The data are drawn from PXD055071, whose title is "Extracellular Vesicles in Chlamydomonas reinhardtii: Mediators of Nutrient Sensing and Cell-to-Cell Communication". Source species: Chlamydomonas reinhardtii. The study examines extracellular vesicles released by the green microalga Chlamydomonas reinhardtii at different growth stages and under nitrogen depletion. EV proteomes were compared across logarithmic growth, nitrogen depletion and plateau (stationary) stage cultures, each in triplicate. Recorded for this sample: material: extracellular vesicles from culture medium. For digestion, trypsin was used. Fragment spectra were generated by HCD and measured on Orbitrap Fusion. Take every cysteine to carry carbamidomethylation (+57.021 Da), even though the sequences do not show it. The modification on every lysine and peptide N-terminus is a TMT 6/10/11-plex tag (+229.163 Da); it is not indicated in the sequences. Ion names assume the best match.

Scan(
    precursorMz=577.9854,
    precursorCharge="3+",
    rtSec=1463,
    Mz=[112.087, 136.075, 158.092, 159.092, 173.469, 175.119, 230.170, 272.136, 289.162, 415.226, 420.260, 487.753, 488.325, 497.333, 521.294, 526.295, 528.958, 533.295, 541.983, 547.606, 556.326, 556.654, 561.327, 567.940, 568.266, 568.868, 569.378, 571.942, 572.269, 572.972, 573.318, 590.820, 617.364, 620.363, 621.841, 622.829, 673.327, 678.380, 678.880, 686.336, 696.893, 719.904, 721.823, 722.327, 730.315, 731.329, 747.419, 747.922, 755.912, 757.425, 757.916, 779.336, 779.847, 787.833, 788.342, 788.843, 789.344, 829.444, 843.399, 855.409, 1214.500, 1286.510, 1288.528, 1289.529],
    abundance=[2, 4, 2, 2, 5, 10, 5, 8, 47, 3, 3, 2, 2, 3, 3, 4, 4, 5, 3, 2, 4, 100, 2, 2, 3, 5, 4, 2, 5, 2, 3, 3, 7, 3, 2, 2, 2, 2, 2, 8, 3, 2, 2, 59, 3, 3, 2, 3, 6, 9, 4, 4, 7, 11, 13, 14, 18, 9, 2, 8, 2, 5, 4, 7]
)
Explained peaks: parent-CH4SO^3 = 556.654 | y1 = 175.119 | y7 = 829.444 | y5 = 617.364 | intact tag = 230.170 | b3-CH4SO = 497.333 | y7^2 = 415.226 | b4 = 747.419 | y11^2 13C = 678.880 | y11^2 = 678.380 | b8^2 = 622.829 | y1-NH3 = 158.092 | b10-H2O^2 = 719.904 | imm. R-NH3 = 112.087 | imm. W = 159.092 | b3 = 561.327 | y4 = 488.325 | y10^2 = 621.841
Best hit: M[+15.9949]LAWRPDEVLTR
Match confidence: 90%
Next best: none found
Formula: C74[13C]4H127N20[15N]O21S
Calculated mass: 1730.9341 Da
Precursor error: +0.2 ppm
Explained intensity: 33%
Backbone bonds with an ion: 8 of 11
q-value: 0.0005
From protein: Uncharacterized protein (CHLRE_14g616650v5, A0A2K3CXM7)
Residues: 465-476
Neutral mass: 1730.934 Da